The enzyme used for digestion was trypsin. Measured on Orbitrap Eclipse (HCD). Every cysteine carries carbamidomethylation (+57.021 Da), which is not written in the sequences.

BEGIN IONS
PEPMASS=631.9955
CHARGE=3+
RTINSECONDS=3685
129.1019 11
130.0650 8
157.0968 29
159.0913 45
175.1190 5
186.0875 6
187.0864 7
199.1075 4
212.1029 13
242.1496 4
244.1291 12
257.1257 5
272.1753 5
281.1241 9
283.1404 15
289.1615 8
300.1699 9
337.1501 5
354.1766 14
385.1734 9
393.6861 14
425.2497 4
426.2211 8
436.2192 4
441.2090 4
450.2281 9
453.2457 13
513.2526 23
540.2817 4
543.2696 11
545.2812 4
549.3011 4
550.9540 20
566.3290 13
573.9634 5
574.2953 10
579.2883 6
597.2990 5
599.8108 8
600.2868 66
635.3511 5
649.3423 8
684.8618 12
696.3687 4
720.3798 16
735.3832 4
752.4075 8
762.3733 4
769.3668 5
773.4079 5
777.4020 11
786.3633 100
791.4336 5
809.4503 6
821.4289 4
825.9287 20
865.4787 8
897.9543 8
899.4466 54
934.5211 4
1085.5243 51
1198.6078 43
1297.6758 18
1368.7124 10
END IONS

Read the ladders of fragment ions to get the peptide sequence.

The precursor ion (m/z 631.9955, charge 3+) has a neutral mass of 1892.965 Da.

y series | from C-terminus | start H2O + H+ (19.018):
y1 175.1190: +156.1012 = R
y2 289.1615: +114.0425 = N
y3 426.2211: +137.0596 = H
y4 513.2526: +87.0315 = S
y5 600.2868: +87.0342 = S
y6 786.3633: +186.0765 = W
y7 899.4466: +113.0833 = L/I
y8 1085.5243: +186.0777 = W
y9 1198.6078: +113.0835 = L/I
y10 1297.6758: +99.0680 = V
y11 1368.7124: +71.0366 = A
From the last y ion to the whole peptide (MH+): 525.26 = an unassigned stretch

Reading the b ions from the N-terminus, with a proton (1.007) as the start:
b 157.0968: +156.0895 = a gap (could be R, or G + V, in either order)
b 244.1291: +87.0323 = S
b 597.2990: +353.1699 = an unassigned stretch
b 696.3687: +99.0697 = V
b 809.4503: +113.0816 = L/I

Between the cleavages of b 244.1291 and y 1368.7124, by the precursor mass: 282.14 = an unassigned stretch

Putting the steps together: (156.0895 Da)S(282.14 Da)AVLWLWSSHNR. This is not a full sequence. Read L as L or I.

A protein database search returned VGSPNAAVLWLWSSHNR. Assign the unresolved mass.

156.0895 Da is VG, whose residues add up to 156.090.
282.14 Da is PNA, whose residues add up to 282.133.
Peptide mass: 1892.965 Da (calculated).

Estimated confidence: 0.99
Identified fragments:
- a(2), 129.1019
- b(2), 157.0968
- Imm-W, 159.0913
- y(1), 175.1190
- int NA, 186.0875
- int PN, 212.1029
- int AAV, 242.1496
- b(3), 244.1291
- int NAA, 257.1257
- int LW-CO, 272.1753
- int PNA, 283.1404
- y(2), 289.1615
- int LW, 300.1699
- int PNAA, 354.1766
- y(6)-NH3²⁺, 385.1734
- y(6)²⁺, 393.6861
- y(3), 426.2211
- y(7)²⁺, 450.2281
- int PNAAV, 453.2457
- y(4), 513.2526
- y(8)²⁺, 543.2696
- y(14)³⁺, 550.9540
- int PNAAVL, 566.3290
- b(7)-H2O, 579.2883
- b(7), 597.2990
- y(9)²⁺, 599.8108
- y(5), 600.2868
- y(10)²⁺, 649.3423
- y(11)²⁺, 684.8618
- b(8), 696.3687
- y(12)²⁺, 720.3798
- y(13)²⁺, 777.4020
- y(6), 786.3633
- b(9)-H2O, 791.4336
- b(9), 809.4503
- y(14)²⁺, 825.9287
- y(16)²⁺, 897.9543
- y(7), 899.4466
- y(8), 1085.5243
- y(9), 1198.6078
- y(10), 1297.6758
- y(11), 1368.7124